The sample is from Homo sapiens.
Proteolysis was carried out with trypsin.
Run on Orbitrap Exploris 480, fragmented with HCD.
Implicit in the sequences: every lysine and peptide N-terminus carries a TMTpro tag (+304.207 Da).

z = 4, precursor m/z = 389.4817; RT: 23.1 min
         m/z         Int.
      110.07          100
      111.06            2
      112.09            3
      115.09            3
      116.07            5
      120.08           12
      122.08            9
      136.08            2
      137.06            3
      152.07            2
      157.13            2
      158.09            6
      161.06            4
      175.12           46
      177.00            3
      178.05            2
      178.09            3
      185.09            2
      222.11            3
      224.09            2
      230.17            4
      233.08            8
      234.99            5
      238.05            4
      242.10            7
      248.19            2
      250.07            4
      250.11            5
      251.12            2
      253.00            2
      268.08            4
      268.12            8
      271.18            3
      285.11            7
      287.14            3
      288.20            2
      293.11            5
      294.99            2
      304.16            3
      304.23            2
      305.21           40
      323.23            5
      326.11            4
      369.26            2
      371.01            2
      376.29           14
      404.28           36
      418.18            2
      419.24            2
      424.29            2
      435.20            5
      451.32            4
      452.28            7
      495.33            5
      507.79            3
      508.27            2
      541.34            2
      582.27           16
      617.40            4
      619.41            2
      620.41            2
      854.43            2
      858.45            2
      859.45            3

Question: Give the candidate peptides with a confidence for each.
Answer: VHKFMER (confidence 99%)

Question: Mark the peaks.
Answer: y1 +R (175.12) | y2 +E (304.16) | y3 +M (435.20) | y4 +F (582.27) | y5²⁺ +K (507.79) | b1 +V (404.28) | b2 +H (541.34) | b2²⁺ (271.18) | y1-NH3 (158.09) | y2-NH3 (287.14) | y3-NH3 (418.18) | a1 (376.29) | Imm-H (110.07) | Imm-R-NH3 (112.09) | Imm-F (120.08) | whole tag (305.21)

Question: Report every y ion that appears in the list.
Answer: y1, y2, y3, y4 and y5.